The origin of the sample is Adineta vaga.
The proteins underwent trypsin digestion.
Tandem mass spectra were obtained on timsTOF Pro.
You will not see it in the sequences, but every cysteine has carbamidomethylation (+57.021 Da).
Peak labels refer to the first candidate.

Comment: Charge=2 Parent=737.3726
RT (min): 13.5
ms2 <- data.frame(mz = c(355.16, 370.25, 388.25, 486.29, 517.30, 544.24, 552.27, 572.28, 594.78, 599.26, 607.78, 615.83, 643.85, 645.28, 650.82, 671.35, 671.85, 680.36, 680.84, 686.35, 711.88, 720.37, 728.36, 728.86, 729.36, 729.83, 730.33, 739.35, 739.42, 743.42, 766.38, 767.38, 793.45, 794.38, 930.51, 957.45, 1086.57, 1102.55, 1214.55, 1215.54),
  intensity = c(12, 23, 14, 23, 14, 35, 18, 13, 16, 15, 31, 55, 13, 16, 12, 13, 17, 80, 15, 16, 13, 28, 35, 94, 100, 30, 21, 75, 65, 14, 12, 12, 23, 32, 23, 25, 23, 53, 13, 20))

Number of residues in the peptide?
12 residues in total.

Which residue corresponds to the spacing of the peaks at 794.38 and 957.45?
The match is tyrosine (Y): gap 163.07, residue mass 163.06.

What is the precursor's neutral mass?
1472.731 Da, where the mass equals 2 times (m/z − 1.00728).

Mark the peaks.
m/z 388.25: y3 +QIK
m/z 517.30: y4 +E
m/z 680.36: y5 +Y
m/z 793.45: y6 +I
m/z 930.51: y7 +H
m/z 1102.55: y9 +GD
m/z 615.83: y10^2 +K
m/z 544.24: b5
m/z 794.38: b7 +HI
m/z 957.45: b8 +Y
m/z 1214.55: b10 +EQ
m/z 607.78: b10^2
m/z 370.25: y3-H2O
m/z 671.35: y11-H2O^2
m/z 671.85: y11-NH3^2
m/z 355.16: b3-NH3
m/z 599.26: b10-NH3^2
m/z 766.38: a7
m/z 728.36: precursor-H2O^2
m/z 728.86: precursor-NH3^2
m/z 729.36: precursor-NH3^2 iso1

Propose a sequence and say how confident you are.
NEKGDHIYEQIK
Match confidence: 0.99

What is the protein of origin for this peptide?
valine--tRNA ligase (XAT740_LOCUS29893, A0A815EXD8, Adineta ricciae), residues 230 to 241; it is shared, with other genes numbering 7.

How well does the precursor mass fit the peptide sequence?
With a calculated m/z of 737.3703, the error comes to +3.2 ppm.

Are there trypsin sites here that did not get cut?
The sequence shows 1: after K3.

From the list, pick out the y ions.
y3, y4, y5, y6, y7, y9 and y10.